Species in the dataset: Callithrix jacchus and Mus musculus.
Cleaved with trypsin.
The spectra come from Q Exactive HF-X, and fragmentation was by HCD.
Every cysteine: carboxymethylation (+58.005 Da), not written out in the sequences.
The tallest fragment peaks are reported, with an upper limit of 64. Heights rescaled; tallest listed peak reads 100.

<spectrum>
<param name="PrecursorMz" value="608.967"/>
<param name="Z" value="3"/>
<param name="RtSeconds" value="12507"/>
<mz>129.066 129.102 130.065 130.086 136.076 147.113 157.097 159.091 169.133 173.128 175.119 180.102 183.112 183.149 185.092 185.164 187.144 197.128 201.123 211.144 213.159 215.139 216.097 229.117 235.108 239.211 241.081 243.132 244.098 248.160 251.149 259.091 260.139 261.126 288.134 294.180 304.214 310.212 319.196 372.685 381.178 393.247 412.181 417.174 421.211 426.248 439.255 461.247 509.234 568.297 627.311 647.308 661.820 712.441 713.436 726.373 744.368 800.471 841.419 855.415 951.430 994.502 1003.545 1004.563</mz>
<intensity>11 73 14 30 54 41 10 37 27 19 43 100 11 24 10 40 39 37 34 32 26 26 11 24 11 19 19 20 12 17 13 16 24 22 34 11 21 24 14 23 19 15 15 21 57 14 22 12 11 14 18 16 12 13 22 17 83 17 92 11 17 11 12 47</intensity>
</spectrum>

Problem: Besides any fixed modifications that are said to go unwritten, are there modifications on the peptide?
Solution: The answer is no.

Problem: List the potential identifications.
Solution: TWEPLVEEPPADQWK, 0.99

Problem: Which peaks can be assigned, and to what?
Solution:
ion	m/z
y7	841.419
y6	744.368
y1-H2O	129.102
y7^2	421.211
y1	147.113
W immonium	159.091
b2	288.134
y1-NH3	130.086
int PLV	310.212
a2	260.139
y6^2	372.685
int EPLV	439.255
b3	417.174
b5	627.311
b6	726.373
y5	647.308
int PADQ	412.181
int PLVEE	568.297
y3	461.247
int PPADQ	509.234
b7	855.415

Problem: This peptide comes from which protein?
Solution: NADH dehydrogenase [ubiquinone] 1 alpha subcomplex subunit 5 (A0A8I3X1K8, Callithrix jacchus), residues 119 to 133; it is shared, with other genes numbering 1.

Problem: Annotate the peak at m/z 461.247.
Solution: At m/z 461.247: y3, corresponding to the last 3 residues (QWK), charge 1+.

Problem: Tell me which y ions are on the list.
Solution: y1, y3, y5, y6 and y7.